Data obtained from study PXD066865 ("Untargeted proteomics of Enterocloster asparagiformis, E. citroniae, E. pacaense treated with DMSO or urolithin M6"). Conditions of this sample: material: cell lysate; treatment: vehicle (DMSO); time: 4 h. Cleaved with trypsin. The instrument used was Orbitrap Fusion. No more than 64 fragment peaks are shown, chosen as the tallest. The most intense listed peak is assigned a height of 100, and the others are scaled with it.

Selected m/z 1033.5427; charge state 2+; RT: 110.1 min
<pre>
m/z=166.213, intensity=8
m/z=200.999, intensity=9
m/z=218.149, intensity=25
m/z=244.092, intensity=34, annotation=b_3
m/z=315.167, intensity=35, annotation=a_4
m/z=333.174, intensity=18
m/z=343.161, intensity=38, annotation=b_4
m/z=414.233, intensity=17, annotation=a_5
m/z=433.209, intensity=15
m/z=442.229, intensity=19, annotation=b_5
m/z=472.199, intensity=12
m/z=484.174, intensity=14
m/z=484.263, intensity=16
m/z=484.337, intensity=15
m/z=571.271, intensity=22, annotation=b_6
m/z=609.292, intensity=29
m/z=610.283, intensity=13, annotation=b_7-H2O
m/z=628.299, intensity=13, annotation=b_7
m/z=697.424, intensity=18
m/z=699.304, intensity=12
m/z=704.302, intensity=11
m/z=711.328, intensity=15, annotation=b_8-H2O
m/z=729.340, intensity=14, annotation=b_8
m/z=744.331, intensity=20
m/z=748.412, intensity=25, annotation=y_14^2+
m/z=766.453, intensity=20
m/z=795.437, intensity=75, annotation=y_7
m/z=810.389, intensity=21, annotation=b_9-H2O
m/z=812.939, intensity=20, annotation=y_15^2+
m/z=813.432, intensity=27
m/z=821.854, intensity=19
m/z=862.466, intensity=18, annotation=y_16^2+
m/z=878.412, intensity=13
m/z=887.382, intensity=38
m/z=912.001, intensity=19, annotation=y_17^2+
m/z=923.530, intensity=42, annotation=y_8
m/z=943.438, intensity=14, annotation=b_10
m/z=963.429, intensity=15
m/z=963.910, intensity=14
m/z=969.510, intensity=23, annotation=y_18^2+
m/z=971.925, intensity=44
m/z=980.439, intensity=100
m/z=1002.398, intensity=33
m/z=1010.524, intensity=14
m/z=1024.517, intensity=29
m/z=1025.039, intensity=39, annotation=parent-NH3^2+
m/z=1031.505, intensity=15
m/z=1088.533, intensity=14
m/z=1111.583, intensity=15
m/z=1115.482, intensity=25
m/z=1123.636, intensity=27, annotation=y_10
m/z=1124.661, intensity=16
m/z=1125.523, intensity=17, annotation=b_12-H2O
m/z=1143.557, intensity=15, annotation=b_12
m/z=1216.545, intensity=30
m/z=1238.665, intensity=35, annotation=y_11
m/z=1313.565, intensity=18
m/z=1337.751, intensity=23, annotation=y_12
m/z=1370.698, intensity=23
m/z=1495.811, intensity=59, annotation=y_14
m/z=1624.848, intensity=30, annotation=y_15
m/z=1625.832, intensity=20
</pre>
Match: AGDVVEGTVDSIKPYGAFIK 99%
Modifications: none | Elemental formula: C94H148N22O30 | Theoretical neutral mass: 2065.0732 Da | Precursor mass error: -1.1 ppm | Bond coverage: 11 of 19 | Source protein: S1 RNA-binding domain-containing protein (WMQ36_20895, A0ABV1DCE8)